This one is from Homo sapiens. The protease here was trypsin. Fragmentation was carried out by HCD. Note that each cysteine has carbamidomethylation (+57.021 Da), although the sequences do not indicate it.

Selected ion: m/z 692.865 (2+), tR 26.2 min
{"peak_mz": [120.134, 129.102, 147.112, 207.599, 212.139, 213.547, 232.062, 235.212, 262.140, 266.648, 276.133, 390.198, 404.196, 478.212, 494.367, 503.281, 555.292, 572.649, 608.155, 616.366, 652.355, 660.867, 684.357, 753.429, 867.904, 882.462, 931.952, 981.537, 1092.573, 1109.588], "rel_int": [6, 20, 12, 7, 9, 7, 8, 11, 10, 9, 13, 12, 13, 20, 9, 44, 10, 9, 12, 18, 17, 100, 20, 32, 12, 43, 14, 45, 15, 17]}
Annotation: 147.112: y1 +K, 390.198: y3 +NE, 503.281: y4 +L, 616.366: y5 +I, 753.429: y6 +H, 981.537: y8 +VE, 276.133: b2 +M[+15.9949]K, 404.196: b3 +Q, 882.462: b7, 1109.588: b9 +LN, 555.292: b9++, 129.102: y1-H2O, 1092.573: y9-NH3, 212.139: b2-CH4SO, 660.867: p-CH4SO++, 684.357: p-NH3++
Possible peptides:
- M[+15.9949]KQVEHILNEK (99%)
Modifications: oxidation on M1; Chemical formula: C59H101N17O19S; Backbone bonds with an ion: 8 of 10; Organism: Homo sapiens; Precursor neutral mass: 1383.715 Da